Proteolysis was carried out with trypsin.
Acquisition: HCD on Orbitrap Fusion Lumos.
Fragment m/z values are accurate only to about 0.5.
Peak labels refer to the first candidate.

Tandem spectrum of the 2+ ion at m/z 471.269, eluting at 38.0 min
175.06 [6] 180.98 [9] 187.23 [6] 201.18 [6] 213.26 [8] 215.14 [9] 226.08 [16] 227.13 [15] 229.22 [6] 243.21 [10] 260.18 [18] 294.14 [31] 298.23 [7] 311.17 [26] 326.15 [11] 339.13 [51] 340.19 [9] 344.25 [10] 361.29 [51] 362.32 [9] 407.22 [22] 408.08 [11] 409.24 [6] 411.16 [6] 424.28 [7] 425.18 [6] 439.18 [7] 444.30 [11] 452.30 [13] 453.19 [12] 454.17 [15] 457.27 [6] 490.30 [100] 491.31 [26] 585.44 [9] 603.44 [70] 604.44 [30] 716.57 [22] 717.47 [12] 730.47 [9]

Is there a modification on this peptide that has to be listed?
Yes, modified as follows: cyclisation to pyroglutamate on the N-terminus.

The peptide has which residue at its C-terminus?
Lysine, i.e. K.

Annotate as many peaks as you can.
260.18 [y2], 361.29 [y3], 490.30 [y4], 603.44 [y5], 716.57 [y6], 226.08 [b2], 339.13 [b3], 452.30 [b4], 243.21 [y2-NH3], 344.25 [y3-NH3], 311.17 [a3], 424.28 [a4], 362.32 [y3 isotope], 491.31 [y4 isotope], 604.44 [y5 isotope], 717.47 [y6 isotope]

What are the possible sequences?
(pyro)-QNLLETIK
Probability: 99%

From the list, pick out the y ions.
y2, y3, y4, y5 and y6.

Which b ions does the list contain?
b2, b3 and b4.

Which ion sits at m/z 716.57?
m/z 716.57 is y6: the last 6 residues (LLETIK), charge 1+.

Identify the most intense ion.
m/z 490.30 is assigned as y4, that is, the last 4 residues (ETIK), charge 1+.